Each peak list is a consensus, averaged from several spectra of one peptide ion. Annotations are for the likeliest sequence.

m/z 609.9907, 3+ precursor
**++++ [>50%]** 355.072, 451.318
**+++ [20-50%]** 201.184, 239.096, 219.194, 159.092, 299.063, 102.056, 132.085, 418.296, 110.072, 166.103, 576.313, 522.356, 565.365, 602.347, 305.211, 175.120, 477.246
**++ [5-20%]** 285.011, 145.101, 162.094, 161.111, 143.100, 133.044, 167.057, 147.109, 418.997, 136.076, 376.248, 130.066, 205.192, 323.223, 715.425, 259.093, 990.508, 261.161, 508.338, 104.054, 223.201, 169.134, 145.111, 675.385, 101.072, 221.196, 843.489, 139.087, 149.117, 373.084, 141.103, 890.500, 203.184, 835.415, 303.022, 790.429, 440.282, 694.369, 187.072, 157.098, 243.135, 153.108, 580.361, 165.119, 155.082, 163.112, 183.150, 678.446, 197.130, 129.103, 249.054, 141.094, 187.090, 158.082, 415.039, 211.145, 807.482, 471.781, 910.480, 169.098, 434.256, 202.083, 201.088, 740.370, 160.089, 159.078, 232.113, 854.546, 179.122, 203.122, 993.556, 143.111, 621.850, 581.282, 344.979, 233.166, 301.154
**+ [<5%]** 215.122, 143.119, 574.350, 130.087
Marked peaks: {"E immonium": 102.06, "C(cam) immonium": 133.04, "y1": 175.12, "whole tag": 305.21, "b1": 418.30, "y4": 477.25, "b2": 565.37, "y5": 576.31, "y6": 675.39, "b3": 678.45, "b4": 807.48, "y7": 835.42, "b6": 993.56}
Sequences that fit:
1. (itraq8)-IFLEGEC(cam)VVTNSR (probable)
PTMs: an iTRAQ 8-plex tag on the N-terminus and carbamidomethylation on C7
Backbone bonds with an ion: 9 of 12
Protein: UDP-N-acetyl-D-mannosamine dehydrogenase (wecC, P27829)
Position in protein: 194-206
Taxon: Escherichia coli
Residues the ladder does not order: G5-E6, T10-S12

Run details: The sample under study is from Escherichia coli. Precursors were fragmented using HCD.